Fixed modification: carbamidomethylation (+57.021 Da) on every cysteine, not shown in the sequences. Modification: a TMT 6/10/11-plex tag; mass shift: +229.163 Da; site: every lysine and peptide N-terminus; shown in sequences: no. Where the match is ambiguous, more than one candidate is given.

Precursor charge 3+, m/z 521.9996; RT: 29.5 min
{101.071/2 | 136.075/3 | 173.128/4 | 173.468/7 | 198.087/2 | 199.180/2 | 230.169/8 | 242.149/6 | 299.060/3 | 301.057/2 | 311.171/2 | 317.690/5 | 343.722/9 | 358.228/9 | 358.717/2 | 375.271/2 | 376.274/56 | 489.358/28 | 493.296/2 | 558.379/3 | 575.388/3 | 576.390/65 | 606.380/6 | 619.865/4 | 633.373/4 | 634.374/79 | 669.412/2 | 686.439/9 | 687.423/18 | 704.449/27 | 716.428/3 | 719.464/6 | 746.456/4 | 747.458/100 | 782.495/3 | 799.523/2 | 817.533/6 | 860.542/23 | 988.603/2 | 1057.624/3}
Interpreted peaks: [(376.274, "y1 +K"), (489.358, "y2 +I"), (576.390, "y3 +S"), (704.449, "y4 +Q"), (817.533, "y5 +L"), (358.228, "b1 +Q"), (634.374, "b3 +YL"), (747.458, "b4 +L"), (860.542, "b5 +L"), (988.603, "b6 +Q"), (558.379, "y3-H2O"), (686.439, "y4-H2O"), (687.423, "y4-NH3"), (343.722, "y4-H2O++"), (799.523, "y5-H2O"), (1057.624, "b7-H2O"), (493.296, "a2"), (606.380, "a3"), (719.464, "a4"), (782.495, "parent++"), (242.149, "int. LQ"), (101.071, "Q immonium"), (136.075, "Y immonium"), (230.169, "cleaved tag")]
Possible peptides: {"QYLLLQSIK": 0.99}
Modified residues: only the fixed ones
Calculated monoisotopic mass: 1562.9802 Da
Intensity explained: 90%
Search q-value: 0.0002
Protein's organism: Chaetomium thermophilum

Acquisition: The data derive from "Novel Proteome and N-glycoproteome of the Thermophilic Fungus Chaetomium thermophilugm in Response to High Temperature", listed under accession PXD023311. Source species: Thermochaetoides thermophila. The digestion used trypsin. Instrument = Q Exactive Plus; fragmentation = HCD.